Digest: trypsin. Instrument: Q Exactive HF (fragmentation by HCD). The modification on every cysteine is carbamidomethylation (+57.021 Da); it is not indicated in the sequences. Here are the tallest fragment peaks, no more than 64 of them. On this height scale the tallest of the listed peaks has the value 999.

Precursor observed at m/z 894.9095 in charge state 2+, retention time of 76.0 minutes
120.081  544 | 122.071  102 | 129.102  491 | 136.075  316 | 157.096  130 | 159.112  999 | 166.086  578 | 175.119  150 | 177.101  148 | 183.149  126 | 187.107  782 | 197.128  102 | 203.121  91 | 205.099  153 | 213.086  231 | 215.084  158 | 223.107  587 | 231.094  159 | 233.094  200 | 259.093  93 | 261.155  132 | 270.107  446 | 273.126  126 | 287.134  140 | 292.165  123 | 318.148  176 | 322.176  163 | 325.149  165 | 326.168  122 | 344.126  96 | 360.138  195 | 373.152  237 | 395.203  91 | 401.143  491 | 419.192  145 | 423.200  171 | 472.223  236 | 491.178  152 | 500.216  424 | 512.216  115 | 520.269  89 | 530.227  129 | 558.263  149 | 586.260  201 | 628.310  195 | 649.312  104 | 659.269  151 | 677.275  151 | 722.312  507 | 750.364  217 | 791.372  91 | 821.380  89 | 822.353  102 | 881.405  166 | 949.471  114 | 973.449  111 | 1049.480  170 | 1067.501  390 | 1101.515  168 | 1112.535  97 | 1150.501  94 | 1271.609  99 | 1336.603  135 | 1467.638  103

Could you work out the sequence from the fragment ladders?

In neutral form, the 2+ precursor at m/z 894.9095 has a mass of 1787.804 Da.

y ladder, read from the C-terminal end, beginning with water plus a proton (19.018):
y1 166.086: +147.068 = F
y2 223.107: +57.021 = G
y3 322.176: +99.069 = V
y? 722.312: +400.136 = an unresolved gap
y? 821.380: +99.068 = V
y? 949.471: +128.091 = K
y? 1112.535: +163.064 = Y
From the final y ion to the full peptide (MH+): 676.28 = an unresolved gap

Start at 1.007 (a proton) and follow the b series from the N-terminus:
b2 187.107: +186.100 = maybe S + V; order not shown
b3 318.148: +131.041 = M
b4 419.192: +101.044 = T
b6 677.275: +258.083 = perhaps E + E
b? 1067.501: +390.226 = an unresolved gap
b? 1336.603: +269.102 = an unresolved gap
b? 1467.638: +131.035 = M
Delta (MH+ - H2O - last b): 303.16 = maybe F + R; order not shown

The steps fix [gap 186.100]MT[gap 258.083]YKV[gap 269.102]MVGF, where a mass stands for residues that they leave open.

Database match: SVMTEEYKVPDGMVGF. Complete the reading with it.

186.100 Da is SV, whose residues add up to 186.100.
258.083 Da is EE, whose residues add up to 258.085.
269.102 Da is PDG, whose residues add up to 269.101.
Peptide mass: 1787.811 Da (calculated).

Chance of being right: 0.99
Assigned peaks: 166.086 (y1), 223.107 (y2), 322.176 (y3), 722.312 (y7), 821.380 (y8), 949.471 (y9), 1112.535 (y10), 187.107 (b2), 318.148 (b3), 419.192 (b4), 677.275 (b6), 1067.501 (b9), 1336.603 (b12), 1467.638 (b13), 530.227 (b5-H2O), 659.269 (b6-H2O), 1049.480 (b9-H2O), 159.112 (a2), 129.102 (int(VG-CO)), 157.096 (int(VG)), 197.128 (int(VP)), 205.099 (int(MT-CO)), 213.086 (int(PD)), 215.084 (int(MT-H2O)), 231.094 (int(TE)), 233.094 (int(MT)), 259.093 (int(EE)), 270.107 (int(PDG)), 292.165 (int(YK)), 360.138 (int(TEE)), 401.143 (int(PDGM)), 491.178 (int(MTEE)), 500.216 (int(PDGMV)), 120.081 (immonium F), 136.075 (immonium Y)